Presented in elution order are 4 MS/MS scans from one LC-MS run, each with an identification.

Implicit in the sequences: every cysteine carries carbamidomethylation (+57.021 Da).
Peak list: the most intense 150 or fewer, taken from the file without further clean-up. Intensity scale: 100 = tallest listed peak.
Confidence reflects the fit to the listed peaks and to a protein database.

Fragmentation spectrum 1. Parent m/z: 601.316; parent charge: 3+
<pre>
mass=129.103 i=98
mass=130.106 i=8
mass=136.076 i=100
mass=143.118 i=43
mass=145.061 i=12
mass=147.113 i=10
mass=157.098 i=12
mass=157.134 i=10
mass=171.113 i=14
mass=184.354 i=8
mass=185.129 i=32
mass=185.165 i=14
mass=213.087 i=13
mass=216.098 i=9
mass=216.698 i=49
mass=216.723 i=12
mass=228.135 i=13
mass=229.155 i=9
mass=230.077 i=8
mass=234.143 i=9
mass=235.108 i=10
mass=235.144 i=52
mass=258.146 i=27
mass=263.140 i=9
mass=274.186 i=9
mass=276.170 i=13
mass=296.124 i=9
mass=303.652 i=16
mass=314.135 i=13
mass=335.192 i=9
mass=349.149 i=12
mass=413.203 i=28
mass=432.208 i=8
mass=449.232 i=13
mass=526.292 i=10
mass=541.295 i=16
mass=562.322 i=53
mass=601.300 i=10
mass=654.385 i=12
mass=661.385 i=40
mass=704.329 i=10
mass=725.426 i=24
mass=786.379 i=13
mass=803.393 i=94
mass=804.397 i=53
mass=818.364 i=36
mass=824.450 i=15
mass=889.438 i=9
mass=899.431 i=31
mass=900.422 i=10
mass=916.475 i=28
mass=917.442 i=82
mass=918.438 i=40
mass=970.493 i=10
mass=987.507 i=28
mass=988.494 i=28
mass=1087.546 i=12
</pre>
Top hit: VYSGILNSGSYVLNTSK 0.99
Mods: none; Calculated monoisotopic mass: 1800.9258 Da; Backbone bonds with an ion: 8 of 16; Observed mass: 1800.926 Da
Fragment assignments: y1-H2O = 129.103 | y1-H2O M+1 = 130.106 | immonium Y = 136.076 | y1 = 147.113 | y2 = 234.143 | a2 = 235.144 | int. SGI = 258.146 | b2 = 263.140 | y3 = 335.192 | y4-NH3 = 432.208 | y4 = 449.232 | y5 = 562.322 | y6 = 661.385 | y7 = 824.450

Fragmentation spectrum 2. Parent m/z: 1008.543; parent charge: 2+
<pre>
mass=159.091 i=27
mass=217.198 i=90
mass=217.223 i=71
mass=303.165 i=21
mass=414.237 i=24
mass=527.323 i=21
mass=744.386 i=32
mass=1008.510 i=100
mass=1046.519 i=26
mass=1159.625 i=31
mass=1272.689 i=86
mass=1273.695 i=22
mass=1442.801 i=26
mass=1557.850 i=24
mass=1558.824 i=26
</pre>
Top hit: SSGVKDGIIIDIDTAAEAIK 0.90
Mods: none; Calculated monoisotopic mass: 2015.0787 Da; Backbone bonds with an ion: 5 of 19; Observed mass: 2015.071 Da
Fragment assignments: b8 = 744.386 | y10 = 1046.519 | y11 = 1159.625 | y12 = 1272.689 | y12 M+1 = 1273.695 | y14 = 1442.801 | y15 = 1557.850

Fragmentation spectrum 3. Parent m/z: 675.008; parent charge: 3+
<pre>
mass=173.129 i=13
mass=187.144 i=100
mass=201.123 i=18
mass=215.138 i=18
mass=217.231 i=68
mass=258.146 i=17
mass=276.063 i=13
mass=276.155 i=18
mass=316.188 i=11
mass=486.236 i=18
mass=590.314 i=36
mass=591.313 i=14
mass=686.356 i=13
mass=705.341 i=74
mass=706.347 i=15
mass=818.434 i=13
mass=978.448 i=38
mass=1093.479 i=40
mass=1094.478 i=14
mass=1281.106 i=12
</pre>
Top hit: TITMGISLLDCIDSNIEK 0.90
Mods: only the fixed ones; Calculated monoisotopic mass: 2022.0013 Da; Backbone bonds with an ion: 8 of 17; Observed mass: 2022.002 Da
Fragment assignments: int. IS-CO = 173.129 | a2 = 187.144 | int. IS = 201.123 | b2 = 215.138 | y2-H2O = 258.146 | int. DC = 276.063 | y2 = 276.155 | b3 = 316.188 | b5-H2O = 486.236 | y5 = 590.314 | y5 M+1 = 591.313 | b7-H2O = 686.356 | y6 = 705.341 | y6 M+1 = 706.347 | y7 = 818.434 | y8 = 978.448 | y9 = 1093.479 | y9 M+1 = 1094.478

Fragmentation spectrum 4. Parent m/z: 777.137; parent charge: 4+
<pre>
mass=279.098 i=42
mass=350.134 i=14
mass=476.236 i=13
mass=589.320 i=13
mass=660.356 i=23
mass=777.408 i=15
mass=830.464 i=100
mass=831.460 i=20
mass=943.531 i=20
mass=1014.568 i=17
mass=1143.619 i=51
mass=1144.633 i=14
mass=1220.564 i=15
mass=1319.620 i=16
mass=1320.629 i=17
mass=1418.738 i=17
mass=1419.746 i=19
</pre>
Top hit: YDAYGWHTILVEDGNNIEAIGLAIEEAK picked at isotope +1 0.90
Mods: none; Calculated monoisotopic mass: 3103.5138 Da; Backbone bonds with an ion: 11 of 27; Observed mass: 3104.519 Da (M+1 peak)
Fragment assignments: b2 = 279.098 | b3 = 350.134 | y4 = 476.236 | y5 = 589.320 | y6 = 660.356 | y8 = 830.464 | y8 M+1 = 831.460 | y9 = 943.531 | y10 = 1014.568 | y11 = 1143.619 | b10 = 1220.564 | b11 = 1319.620 | b11 M+1 = 1320.629

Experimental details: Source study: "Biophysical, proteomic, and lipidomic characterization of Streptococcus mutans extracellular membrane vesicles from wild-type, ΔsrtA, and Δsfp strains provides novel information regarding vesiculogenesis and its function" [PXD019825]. organism=Streptococcus mutans serotype C. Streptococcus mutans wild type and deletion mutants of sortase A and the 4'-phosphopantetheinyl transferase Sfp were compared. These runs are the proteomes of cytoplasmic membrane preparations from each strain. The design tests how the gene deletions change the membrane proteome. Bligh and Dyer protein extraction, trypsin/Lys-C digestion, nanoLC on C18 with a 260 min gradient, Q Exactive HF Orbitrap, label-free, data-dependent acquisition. Conditions of this sample: material: cytoplasmic membrane; medium: Terleckyj defined medium; genotype: sfp deletion. The peptides result from digestion with trypsin. Acquisition was done on Q Exactive HF.